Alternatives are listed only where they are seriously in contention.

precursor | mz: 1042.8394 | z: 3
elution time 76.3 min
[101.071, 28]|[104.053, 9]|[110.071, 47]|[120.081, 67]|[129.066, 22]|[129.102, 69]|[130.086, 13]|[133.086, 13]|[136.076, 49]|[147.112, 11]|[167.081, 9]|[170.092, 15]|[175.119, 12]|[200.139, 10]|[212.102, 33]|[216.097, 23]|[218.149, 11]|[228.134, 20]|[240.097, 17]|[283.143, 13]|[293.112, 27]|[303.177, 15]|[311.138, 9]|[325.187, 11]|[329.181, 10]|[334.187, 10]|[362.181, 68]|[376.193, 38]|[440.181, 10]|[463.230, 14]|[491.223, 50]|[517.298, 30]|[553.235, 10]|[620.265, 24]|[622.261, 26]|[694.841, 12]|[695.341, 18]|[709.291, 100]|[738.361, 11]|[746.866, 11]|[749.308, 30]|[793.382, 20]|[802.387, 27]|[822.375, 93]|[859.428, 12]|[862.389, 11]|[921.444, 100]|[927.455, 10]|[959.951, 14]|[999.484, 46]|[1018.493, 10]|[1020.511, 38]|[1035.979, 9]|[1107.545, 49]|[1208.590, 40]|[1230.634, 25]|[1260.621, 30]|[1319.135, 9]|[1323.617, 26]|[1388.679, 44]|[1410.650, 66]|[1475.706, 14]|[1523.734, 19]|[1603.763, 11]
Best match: [Gln->pyro-Glu]-QIHEEEIRELQSQISDTSVVLSMDNSR
Match confidence: almost certain, 99%
Mods: cyclisation to pyroglutamate on the N-terminus
Elemental formula: C129H212N38O50S
Monoisotopic mass: 3125.4935 Da
Share of listed intensity explained: 65%
Bond coverage: 21 of 26
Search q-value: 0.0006
From protein: Keratin, type II cytoskeletal 8 (Krt8, P11679)
Protein's organism: Mus musculus
Fragment assignments:
[101.071, 28] Q immonium|[104.053, 9] M immonium|[110.071, 47] H immonium|[120.081, 67] ?|[129.066, 22] ?|[129.102, 69] ?|[130.086, 13] ?|[133.086, 13] ?|[136.076, 49] ?|[147.112, 11] ?|[167.081, 9] ?|[170.092, 15] ?|[175.119, 12] y1|[200.139, 10] ?|[212.102, 33] ?|[216.097, 23] QS internal|[218.149, 11] ?|[228.134, 20] ?|[240.097, 17] ?|[283.143, 13] ?|[293.112, 27] ?|[303.177, 15] ?|[311.138, 9] ?|[325.187, 11] ?|[329.181, 10] LQS internal|[334.187, 10] a3|[362.181, 68] b3|[376.193, 38] y3|[440.181, 10] ?|[463.230, 14] a4|[491.223, 50] b4|[517.298, 30] ?|[553.235, 10] ?|[620.265, 24] b5|[622.261, 26] y5|[694.841, 12] b11++|[695.341, 18] b11++ iso1|[709.291, 100] y6|[738.361, 11] b12++|[746.866, 11] ?|[749.308, 30] b6|[793.382, 20] b13-H2O++|[802.387, 27] b13++|[822.375, 93] y7|[859.428, 12] ?|[862.389, 11] b7|[921.444, 100] y8|[927.455, 10] ?|[959.951, 14] b16++|[999.484, 46] ?|[1018.493, 10] b8|[1020.511, 38] y9|[1035.979, 9] ?|[1107.545, 49] y10|[1208.590, 40] y11|[1230.634, 25] ?|[1260.621, 30] b10|[1319.135, 9] ?|[1323.617, 26] y12|[1388.679, 44] b11|[1410.650, 66] y13|[1475.706, 14] b12|[1523.734, 19] y14|[1603.763, 11] b13

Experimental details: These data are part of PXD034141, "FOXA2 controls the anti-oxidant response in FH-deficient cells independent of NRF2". Sampled organism(s): Mus musculus. The sample: strain: Fh1fl/fl cell line; material: cells; genotype: wild type (Fh1 floxed); time: 48 hours culture; extract: RIME immunoprecipitation, on-bead tryptic digest. The protease used was trypsin. Spectra were acquired by HCD fragmentation; the instrument was Q Exactive HF.